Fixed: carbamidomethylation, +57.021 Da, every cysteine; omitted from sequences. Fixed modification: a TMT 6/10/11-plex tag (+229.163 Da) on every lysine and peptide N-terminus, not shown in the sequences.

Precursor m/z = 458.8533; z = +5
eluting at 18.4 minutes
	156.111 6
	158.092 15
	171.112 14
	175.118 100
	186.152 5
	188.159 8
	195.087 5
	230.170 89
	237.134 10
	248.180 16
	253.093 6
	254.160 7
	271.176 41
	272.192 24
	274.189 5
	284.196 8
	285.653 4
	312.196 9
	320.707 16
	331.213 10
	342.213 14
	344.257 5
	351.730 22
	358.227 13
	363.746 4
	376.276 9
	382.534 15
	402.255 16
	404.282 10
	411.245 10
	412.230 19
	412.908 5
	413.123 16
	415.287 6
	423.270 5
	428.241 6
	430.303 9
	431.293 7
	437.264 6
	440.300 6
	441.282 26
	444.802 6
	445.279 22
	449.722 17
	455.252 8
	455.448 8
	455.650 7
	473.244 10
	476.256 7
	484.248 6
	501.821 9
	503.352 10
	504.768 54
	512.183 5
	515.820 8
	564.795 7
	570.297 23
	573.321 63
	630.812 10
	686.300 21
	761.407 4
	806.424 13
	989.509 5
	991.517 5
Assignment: KDTNIDHGQPRPPSNR
Posterior probability: 0.99
Competing matches: none found
PTMs: only the fixed ones | Chemical formula: C91[13C]8H162N30[15N]2O30 | Calculated mass: 2289.2344 Da | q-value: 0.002 | Stretches of unproven order: K1-D2, N4-I5, P10-R11, P13-N15
What each peak is:
	156.111 6 n/a
	158.092 15 y(1)-NH3
	171.112 14 n/a
	175.118 100 y(1)
	186.152 5 n/a
	188.159 8 n/a
	195.087 5 int. HG
	230.170 89 cleaved tag
	237.134 10 n/a
	248.180 16 n/a
	253.093 6 int. DH
	254.160 7 int. PR
	271.176 41 n/a
	272.192 24 n/a
	274.189 5 n/a
	284.196 8 n/a
	285.653 4 y(5)^2
	312.196 9 n/a
	320.707 16 n/a
	331.213 10 n/a
	342.213 14 n/a
	344.257 5 n/a
	351.730 22 b(2)^2
	358.227 13 n/a
	363.746 4 n/a
	376.276 9 n/a
	382.534 15 y(10)^3
	402.255 16 b(3)^2
	404.282 10 n/a
	411.245 10 n/a
	412.230 19 y(7)^2
	412.908 5 n/a
	413.123 16 n/a
	415.287 6 n/a
	423.270 5 n/a
	428.241 6 b(7)^3
	430.303 9 n/a
	431.293 7 n/a
	437.264 6 n/a
	440.300 6 n/a
	441.282 26 n/a
	444.802 6 n/a
	445.279 22 n/a
	449.722 17 n/a
	455.252 8 prec-H2O^5
	455.448 8 prec-NH3^5
	455.650 7 prec-NH3^5 M+1
	473.244 10 y(4)
	476.256 7 y(8)^2
	484.248 6 n/a
	501.821 9 n/a
	503.352 10 n/a
	504.768 54 y(9)^2
	512.183 5 n/a
	515.820 8 b(5)^2
	564.795 7 n/a
	570.297 23 y(5)
	573.321 63 n/a
	630.812 10 y(11)^2
	686.300 21 n/a
	761.407 4 n/a
	806.424 13 y(7)-NH3
	989.509 5 n/a
	991.517 5 n/a

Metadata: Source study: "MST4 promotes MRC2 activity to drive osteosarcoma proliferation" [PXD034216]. Organism: Homo sapiens. Proteins were proteolysed with trypsin. Instrument = Orbitrap Fusion; fragmentation = HCD.